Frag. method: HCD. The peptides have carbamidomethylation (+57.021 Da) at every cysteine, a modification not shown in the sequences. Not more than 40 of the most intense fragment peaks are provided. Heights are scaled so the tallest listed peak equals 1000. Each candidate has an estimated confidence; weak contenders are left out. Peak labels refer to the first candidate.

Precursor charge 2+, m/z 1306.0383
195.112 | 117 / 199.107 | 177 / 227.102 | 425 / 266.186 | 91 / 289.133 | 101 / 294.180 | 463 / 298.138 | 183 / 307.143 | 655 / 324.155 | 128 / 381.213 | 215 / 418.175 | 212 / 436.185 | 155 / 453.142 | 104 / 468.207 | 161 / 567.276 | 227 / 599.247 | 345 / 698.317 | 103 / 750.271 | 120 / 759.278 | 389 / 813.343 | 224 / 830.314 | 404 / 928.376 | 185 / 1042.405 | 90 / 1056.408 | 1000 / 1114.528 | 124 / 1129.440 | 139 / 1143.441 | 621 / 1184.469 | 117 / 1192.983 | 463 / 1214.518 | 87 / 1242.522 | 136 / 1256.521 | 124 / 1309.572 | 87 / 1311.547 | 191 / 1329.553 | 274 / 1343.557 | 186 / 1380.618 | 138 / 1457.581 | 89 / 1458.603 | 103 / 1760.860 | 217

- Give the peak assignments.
  307.143 y2+; 436.185 y3+; 599.247 y4+; 759.278 y5+; 830.314 y6+; 1056.408 y8+; 1143.441 y9+; 1256.521 y10+; 1343.557 y11+; 1192.983 y21++; 227.102 b2+; 324.155 b3+; 289.133 y2-H2O+; 418.175 y3-H2O+; 1184.469 y21-NH3++; 199.107 a2+; 195.112 int. PP; 294.180 int. PPV; 298.138 int. PEA; 381.213 int. PPVS; 453.142 int. CYE; 567.276 int. PPVSGE; 750.271 int. PEACYE

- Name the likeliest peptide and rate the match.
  {"PEPPVSGEMDDNSLSPEACYECK": "near certain"}

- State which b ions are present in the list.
  b2 and b3.

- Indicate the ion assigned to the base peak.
  The peak at m/z 1056.408 is y8+: the last 8 residues (PEACYECK), charge 1+.

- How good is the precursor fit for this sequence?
  The computed m/z is 1306.0353; the error is therefore +2.3 ppm.